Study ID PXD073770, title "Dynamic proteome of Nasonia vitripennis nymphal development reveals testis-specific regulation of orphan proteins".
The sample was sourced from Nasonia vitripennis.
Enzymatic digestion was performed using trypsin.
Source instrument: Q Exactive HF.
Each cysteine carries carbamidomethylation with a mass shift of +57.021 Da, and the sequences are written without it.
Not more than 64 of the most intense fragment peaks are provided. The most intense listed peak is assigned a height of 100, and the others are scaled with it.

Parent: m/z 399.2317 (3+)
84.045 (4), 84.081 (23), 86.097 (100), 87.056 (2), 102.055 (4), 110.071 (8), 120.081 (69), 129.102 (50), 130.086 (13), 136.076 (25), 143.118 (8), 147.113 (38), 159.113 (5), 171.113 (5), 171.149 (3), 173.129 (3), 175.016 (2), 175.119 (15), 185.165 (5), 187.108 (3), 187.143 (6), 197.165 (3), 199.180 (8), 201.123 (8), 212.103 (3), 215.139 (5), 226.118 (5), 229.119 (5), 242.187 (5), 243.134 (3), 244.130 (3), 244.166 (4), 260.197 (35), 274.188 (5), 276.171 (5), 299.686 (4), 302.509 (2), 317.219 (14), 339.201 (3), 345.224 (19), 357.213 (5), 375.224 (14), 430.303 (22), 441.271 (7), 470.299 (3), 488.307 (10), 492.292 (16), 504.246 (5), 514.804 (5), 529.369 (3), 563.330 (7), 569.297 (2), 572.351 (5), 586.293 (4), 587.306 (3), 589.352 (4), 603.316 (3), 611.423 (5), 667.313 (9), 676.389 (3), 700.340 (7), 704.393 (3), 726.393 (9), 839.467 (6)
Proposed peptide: LDKIYAFAVR (confidence 99%)
Modified residues: none
Calculated mass: 1194.6761 Da
Share of listed intensity explained: 50%
Backbone bonds with an ion: 8 of 9
Precursor neutral mass: 1194.673 Da
Peak identities:
84.081 → imm. K-NH3
86.097 → imm. L/I
120.081 → imm. F
136.076 → imm. Y
143.118 → internal-AV-CO
171.113 → internal-AV
175.119 → y1
201.123 → a2
229.119 → b2
242.187 → internal-KI
244.130 → internal-DK
274.188 → y2
339.201 → b3-H2O
345.224 → y3
357.213 → b3
470.299 → b4
492.292 → y4
563.330 → y5
704.393 → b6
726.393 → y6
839.467 → y7
Apparently also in the isolation window: FKIESTIDLK, charge 3, m/z 398.56; its peaks: y1 147.113, y2 260.197, b2 276.171, y3 375.224, y4 488.307, y5 589.352, y6 676.389